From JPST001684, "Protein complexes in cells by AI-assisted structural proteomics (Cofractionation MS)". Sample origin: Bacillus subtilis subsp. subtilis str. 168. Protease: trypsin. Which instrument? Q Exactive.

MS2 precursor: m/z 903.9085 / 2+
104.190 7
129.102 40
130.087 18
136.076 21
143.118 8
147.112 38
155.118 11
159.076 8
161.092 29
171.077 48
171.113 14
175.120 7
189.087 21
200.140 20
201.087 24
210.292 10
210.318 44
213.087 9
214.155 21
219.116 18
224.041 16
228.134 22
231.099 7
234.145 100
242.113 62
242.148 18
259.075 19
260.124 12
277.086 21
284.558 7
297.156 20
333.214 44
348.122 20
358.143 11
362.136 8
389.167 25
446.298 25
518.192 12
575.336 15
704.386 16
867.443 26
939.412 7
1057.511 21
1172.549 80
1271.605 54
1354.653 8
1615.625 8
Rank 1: TSAEM[Oxidation]VDW[Trp->Kynurenin]YEELVSK (prob. 90%)
Chemical formula: C78H119N17O30S | Error: -0.3 ppm | Bond coverage: 13 of 14 | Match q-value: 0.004 | Protein match: Enolase (eno, P37869) | Position in protein: 266-280 | Neutral mass: 1805.802 Da | Order taken from the database: T1-S2
Peaks accounted for: y1-H2O at 129.102 | y1-NH3 at 130.087 | imm(Y) at 136.076 | y1 at 147.112 | internal SA at 159.076 | a2 at 161.092 | b2-H2O at 171.077 | b2 at 189.087 | internal AE at 201.087 | y2 at 234.145 | b3-H2O at 242.113 | internal EM[Oxidation]-H2O at 259.075 | b3 at 260.124 | internal EM[Oxidation] at 277.086 | y3 at 333.214 | internal AEM[Oxidation] at 348.122 | internal M[Oxidation]VD at 362.136 | b4 at 389.167 | y4 at 446.298 | b5-H2O at 518.192 | y5 at 575.336 | y6 at 704.386 | y7 at 867.443 | y8 at 1057.511 | y9 at 1172.549 | y10 at 1271.605 | y11-CH4SO at 1354.653